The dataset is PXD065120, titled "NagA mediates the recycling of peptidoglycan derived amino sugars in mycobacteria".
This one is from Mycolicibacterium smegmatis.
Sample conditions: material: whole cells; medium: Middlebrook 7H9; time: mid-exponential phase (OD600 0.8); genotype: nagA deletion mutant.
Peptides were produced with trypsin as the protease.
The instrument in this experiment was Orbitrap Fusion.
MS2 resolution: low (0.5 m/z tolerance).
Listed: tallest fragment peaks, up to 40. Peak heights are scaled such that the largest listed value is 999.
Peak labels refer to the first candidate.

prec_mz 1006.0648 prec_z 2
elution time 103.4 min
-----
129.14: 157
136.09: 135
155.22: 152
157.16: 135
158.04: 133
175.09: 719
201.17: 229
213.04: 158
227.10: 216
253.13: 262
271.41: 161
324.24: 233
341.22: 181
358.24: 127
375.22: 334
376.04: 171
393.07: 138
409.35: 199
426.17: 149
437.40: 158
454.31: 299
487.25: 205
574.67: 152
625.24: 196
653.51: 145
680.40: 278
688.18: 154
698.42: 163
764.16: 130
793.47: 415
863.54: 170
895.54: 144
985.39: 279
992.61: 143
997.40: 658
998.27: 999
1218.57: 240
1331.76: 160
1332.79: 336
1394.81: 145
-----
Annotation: 175.09 y1 | 375.22 y3 | 863.54 y7 | 992.61 y8 | 1218.57 y10 | 1331.76 y11 | 341.22 b3 | 454.31 b4 | 680.40 b6 | 793.47 b7 | 1394.81 b12 | 157.16 y1-H2O | 358.24 y3-NH3 | 487.25 y4-NH3 | 253.13 b2-NH3 | 324.24 b3-NH3 | 129.14 a1 | 997.40 precursor-H2O²⁺
Proposed peptide: RLAIPELPEEVFIESLR
Certainty: 99%
Precursor mass error: +0.0 ppm; Explained intensity: 51%; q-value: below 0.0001; Protein: Branched-chain-amino-acid aminotransferase (ilvE, A0R066); Location: 108-124; Precursor neutral mass: 2010.115 Da; Order not shown by the fragments: R1-A3, P5-E6, P8-E9, V11-F12, I13-E14, S15-L16